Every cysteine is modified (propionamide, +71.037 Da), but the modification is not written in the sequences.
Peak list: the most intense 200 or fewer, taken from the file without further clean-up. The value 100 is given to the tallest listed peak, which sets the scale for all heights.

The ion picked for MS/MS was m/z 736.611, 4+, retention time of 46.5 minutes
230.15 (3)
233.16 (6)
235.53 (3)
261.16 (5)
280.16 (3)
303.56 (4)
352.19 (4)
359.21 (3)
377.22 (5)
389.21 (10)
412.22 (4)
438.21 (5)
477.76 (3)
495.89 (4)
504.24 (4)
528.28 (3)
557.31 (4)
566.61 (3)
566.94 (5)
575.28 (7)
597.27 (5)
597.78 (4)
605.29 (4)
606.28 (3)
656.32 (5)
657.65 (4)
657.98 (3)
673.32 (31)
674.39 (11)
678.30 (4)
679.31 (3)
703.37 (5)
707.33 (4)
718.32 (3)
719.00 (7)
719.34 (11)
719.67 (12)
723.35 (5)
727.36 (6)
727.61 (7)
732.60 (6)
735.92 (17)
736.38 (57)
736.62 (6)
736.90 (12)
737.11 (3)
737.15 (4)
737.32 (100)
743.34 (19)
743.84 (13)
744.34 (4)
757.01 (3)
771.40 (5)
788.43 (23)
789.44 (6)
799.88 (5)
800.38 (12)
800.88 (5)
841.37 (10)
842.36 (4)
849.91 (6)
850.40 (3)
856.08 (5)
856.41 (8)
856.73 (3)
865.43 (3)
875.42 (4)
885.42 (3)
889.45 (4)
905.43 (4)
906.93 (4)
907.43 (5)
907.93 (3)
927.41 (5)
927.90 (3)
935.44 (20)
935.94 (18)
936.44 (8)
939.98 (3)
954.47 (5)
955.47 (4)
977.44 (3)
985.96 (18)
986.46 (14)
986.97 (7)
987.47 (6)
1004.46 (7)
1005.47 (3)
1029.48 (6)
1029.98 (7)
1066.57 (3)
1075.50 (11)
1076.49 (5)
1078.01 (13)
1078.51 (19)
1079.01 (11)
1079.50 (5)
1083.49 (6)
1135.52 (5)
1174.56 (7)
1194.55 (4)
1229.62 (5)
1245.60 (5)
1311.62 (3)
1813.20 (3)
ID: KTFPTVNPSTGDVICHVAEGDKADVDR picked at isotope +1
Assignment confidence: 90%
Modified residues: only the fixed ones; Chemical formula: C125H200N36O44S; Monoisotopic mass: 2941.4240 Da; Share of listed intensity explained: 48%; From protein: Aldehyde dehydrogenase, mitochondrial (ALDH2, P20000); Protein positions: 55-81; Protein's organism: Bos taurus; Precursor neutral mass: 2942.415 Da (M+1 peak); Stretches of unproven order: K1-T2, P4-V6, G20-D21, V25-R27
Assignments: y3 389.21 | y4 504.24 | y5 575.28 | y6 703.37 | y6(2+) 352.19 | y8 875.42 | y8(2+) 438.21 | y9 1004.46 | y10 1075.50 | y11 1174.56 | y12 1311.62 | y12(2+) 656.32 | y13(2+) 743.34 | y13(3+) 495.89 | y14(2+) 799.88 | y15(3+) 566.61 | y16(2+) 906.93 | y17(2+) 935.44 | y18(2+) 985.96 | y18(3+) 657.65 | y19(2+) 1029.48 | y20(2+) 1078.01 | y20(3+) 719.00 | y21(3+) 757.01 | y24(3+) 856.08 | b2 230.15 | b3 377.22 | b6 674.39 | b7 788.43 | b12 1245.60 | y18-NH3(2+) 977.44 | b3-H2O 359.21 | b5-H2O 557.31 | b7-NH3 771.40 | b9-H2O(2+) 477.76 | b10-H2O(2+) 528.28 | int. PTVN 412.22 | y15(3+)+i 566.94 | y18(3+)+i 657.98 | y20(3+)+i 719.34 | y20(3+)+2i 719.67 | y13(2+)+i 743.84 | y13(2+)+2i 744.34 | b7+i 789.44 | y14(2+)+i 800.38 | y14(2+)+2i 800.88 | y24(3+)+i 856.41 | y17(2+)+i 935.94 | y17(2+)+2i 936.44 | y9+i 1005.47 | y19(2+)+i 1029.98 | y20(2+)+i 1078.51 | y20(2+)+2i 1079.01

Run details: Species of origin: Bos taurus. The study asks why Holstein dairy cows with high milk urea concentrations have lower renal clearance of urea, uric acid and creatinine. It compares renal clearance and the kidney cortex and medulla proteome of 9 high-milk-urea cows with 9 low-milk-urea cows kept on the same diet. The sample: strain: German Holstein; material: kidney cortex and medulla; medium: total mixed ration, 15% crude protein. The digest was prepared with trypsin. Tandem mass spectra were obtained on Q Exactive HF.